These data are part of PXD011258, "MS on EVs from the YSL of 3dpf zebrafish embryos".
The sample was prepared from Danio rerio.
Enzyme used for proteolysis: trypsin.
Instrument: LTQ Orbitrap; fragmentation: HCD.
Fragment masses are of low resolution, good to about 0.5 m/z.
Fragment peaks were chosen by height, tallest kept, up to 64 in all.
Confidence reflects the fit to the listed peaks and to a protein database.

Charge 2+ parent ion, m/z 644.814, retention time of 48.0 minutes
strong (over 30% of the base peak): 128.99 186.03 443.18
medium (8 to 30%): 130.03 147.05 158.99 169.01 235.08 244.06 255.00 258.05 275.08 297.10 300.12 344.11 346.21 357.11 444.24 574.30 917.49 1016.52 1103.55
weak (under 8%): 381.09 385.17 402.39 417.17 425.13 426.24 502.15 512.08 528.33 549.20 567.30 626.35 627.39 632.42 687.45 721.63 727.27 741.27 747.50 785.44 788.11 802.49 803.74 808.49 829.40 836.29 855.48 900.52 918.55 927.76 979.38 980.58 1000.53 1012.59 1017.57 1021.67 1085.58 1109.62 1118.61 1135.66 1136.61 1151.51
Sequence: GQSVDDLMPAQK (confidence 99%)
Elemental formula: C53H89N15O20S
Calculated mass: 1287.6129 Da
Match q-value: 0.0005
Species: Danio rerio
Order taken from the database: G1-Q2
Fragment assignments:
147.05,y1 +K
275.08,y2 +Q
346.21,y3 +A
443.18,y4 +P
574.30,y5 +M
687.45,y6 +L
802.49,y7 +D
917.49,y8 +D
1016.52,y9 +V
1103.55,y10 +S
186.03,b2 +GQ
128.99,y1-18
258.05,y2-17
425.13,y4-18
426.24,y4-17
900.52,y8-17
1085.58,y10-18
169.01,b2-17
255.00,b3-18
344.11,a4 or y6^2
444.24,y4 13C
918.55,y8 13C
1017.57,y9 13C